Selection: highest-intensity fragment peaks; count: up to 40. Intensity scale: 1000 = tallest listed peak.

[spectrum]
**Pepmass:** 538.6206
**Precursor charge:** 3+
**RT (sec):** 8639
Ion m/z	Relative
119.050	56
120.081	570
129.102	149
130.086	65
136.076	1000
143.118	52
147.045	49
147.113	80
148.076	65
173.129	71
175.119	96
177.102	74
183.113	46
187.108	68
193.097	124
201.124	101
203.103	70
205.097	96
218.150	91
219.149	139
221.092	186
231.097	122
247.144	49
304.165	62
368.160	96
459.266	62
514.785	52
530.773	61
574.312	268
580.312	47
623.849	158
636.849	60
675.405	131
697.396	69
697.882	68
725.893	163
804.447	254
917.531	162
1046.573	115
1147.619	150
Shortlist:
1. YGFVTEIETDKIAK | high, 99%
Modifications: none | Elemental formula: C74H116N16O24 | Calculated mass: 1612.8348 Da | Matched intensity: 85% | Cleavages seen: 10 of 13 | Observed mass: 1612.840 Da | Residues the ladder does not order: T9-I12
Peak identities: 120.081 [imm F], 129.102 [y1-H2O], 130.086 [y1-NH3], 136.076 [imm Y], 147.113 [y1], 177.102 [internal GF-CO], 193.097 [a2], 201.124 [y2-NH3], 203.103 [internal TE-CO], 205.097 [internal GF], 218.150 [y2], 219.149 [internal FV-CO], 221.092 [b2], 231.097 [internal TE], 247.144 [internal FV], 304.165 [internal GFV], 368.160 [b3], 459.266 [y8²⁺], 514.785 [y9-H2O²⁺], 574.312 [y10²⁺], 623.849 [y11²⁺], 675.405 [y6], 725.893 [y13²⁺], 804.447 [y7], 917.531 [y8], 1046.573 [y9], 1147.619 [y10]

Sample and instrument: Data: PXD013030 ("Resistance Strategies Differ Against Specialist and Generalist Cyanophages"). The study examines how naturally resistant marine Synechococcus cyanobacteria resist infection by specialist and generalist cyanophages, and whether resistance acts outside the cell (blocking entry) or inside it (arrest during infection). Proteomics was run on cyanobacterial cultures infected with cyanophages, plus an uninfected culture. Conditions of this sample: organism: Synechococcus; treatment: cyanophage infection. Digestion of the proteins employed trypsin. MS2 spectra: HCD, acquired on Q Exactive.